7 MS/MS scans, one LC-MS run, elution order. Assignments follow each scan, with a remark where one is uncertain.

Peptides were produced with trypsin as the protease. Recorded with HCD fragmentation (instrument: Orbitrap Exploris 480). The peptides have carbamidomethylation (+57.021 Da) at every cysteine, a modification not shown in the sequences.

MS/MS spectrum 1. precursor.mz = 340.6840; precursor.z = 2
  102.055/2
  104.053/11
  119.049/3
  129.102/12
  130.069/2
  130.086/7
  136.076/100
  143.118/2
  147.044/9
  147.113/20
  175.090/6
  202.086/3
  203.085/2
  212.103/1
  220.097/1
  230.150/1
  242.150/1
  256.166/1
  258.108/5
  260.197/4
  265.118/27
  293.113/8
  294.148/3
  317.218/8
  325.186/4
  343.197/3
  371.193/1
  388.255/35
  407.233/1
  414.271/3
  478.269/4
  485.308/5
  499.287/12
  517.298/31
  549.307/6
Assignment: not identified

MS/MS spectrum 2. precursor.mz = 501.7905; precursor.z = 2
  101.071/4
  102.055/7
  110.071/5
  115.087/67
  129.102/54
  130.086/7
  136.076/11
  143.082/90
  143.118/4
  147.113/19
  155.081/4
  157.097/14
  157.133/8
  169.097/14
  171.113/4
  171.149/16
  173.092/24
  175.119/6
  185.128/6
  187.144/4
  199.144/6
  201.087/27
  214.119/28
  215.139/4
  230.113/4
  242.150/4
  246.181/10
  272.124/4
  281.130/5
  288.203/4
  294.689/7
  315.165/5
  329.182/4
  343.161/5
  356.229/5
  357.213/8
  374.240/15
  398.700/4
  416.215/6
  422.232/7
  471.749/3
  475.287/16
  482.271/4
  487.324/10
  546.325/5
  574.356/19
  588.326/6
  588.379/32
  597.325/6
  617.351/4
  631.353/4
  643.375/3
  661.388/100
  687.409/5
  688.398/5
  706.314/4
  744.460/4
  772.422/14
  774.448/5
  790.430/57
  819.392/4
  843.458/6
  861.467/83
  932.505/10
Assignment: no reliable match
Seems to contain ions of: AAAESSIQVK/2 at m/z 502.28, with 143.082: b2, 147.113: y1, 214.119: b3, 246.181: y2, 343.161: b4, 374.240: y3, 487.324: y4, 574.356: y5, 661.388: y6, 790.430: y7, 861.467: y8, 932.505: y9

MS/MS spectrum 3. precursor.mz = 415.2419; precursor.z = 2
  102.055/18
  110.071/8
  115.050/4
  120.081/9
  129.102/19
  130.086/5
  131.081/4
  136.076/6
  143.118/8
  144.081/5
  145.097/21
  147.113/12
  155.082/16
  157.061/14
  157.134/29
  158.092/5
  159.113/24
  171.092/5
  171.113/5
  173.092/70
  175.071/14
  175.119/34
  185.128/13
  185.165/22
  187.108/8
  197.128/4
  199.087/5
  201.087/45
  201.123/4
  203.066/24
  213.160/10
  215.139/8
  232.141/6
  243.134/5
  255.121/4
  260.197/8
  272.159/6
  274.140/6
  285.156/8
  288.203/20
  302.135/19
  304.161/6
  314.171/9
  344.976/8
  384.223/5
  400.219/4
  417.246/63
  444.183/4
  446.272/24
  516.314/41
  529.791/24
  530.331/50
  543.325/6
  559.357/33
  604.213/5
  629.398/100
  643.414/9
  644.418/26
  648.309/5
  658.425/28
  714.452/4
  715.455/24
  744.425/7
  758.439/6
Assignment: AEIVELR [0.45]; or AELVEIR [0.45]
What each peak is (top candidate): 175.119: y1, 288.203: y2, 417.246: y3, 516.314: y4, 629.398: y5, 758.439: y6, 201.087: b2, 314.171: b3, 158.092: y1-NH3, 400.219: y3-NH3, 173.092: a2, 102.055: imm(E)

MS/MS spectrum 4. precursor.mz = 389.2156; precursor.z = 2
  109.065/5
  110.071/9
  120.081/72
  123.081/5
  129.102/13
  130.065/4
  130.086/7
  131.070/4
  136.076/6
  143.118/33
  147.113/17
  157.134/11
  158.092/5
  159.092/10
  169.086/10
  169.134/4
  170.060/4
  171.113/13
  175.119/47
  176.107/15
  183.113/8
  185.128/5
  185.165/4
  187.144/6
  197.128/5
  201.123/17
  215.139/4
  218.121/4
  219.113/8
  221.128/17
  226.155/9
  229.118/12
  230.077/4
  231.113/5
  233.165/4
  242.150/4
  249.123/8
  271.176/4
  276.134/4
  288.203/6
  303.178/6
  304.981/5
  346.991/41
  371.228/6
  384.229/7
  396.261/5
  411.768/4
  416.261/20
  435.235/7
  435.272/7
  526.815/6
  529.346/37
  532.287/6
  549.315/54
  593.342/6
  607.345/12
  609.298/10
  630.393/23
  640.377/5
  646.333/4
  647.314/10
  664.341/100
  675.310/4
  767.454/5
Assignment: no peptide assigned

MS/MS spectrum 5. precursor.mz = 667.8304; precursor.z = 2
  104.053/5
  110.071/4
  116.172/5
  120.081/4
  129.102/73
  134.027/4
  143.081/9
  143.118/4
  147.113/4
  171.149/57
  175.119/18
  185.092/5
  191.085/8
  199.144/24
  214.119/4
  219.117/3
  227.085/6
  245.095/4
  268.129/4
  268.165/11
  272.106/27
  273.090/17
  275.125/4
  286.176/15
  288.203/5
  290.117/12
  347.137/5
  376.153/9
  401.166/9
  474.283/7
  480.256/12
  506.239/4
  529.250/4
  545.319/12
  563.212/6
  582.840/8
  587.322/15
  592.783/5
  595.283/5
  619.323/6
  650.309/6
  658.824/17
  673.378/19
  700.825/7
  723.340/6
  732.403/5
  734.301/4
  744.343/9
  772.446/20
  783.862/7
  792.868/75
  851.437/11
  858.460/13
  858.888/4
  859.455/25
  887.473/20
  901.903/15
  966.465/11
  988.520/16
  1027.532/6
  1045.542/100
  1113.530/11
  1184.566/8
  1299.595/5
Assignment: no reliable match

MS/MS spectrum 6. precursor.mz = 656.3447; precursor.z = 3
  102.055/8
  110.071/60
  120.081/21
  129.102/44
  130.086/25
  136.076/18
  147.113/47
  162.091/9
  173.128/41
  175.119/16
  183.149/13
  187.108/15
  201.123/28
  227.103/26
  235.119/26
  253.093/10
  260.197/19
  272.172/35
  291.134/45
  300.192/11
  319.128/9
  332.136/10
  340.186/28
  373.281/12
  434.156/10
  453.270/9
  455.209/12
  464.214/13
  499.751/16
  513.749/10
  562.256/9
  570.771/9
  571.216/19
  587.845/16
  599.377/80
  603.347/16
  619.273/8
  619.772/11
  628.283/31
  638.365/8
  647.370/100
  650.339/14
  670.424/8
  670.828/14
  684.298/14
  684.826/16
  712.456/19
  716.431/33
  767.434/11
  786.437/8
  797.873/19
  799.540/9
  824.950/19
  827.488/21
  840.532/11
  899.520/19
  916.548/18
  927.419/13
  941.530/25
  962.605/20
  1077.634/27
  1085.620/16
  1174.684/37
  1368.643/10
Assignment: unassigned

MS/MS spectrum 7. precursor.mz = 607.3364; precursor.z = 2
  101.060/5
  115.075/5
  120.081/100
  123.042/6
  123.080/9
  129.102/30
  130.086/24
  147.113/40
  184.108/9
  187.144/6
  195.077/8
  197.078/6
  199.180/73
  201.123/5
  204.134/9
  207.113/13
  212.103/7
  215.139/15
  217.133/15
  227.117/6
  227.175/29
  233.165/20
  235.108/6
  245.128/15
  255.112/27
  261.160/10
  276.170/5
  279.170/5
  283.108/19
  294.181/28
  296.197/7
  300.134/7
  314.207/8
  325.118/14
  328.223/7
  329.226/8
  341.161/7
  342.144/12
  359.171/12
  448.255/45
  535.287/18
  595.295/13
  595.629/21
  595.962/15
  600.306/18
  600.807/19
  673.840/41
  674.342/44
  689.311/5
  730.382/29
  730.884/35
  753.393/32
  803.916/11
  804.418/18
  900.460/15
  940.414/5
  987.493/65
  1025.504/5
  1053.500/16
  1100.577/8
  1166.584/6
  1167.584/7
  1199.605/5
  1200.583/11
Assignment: no confident match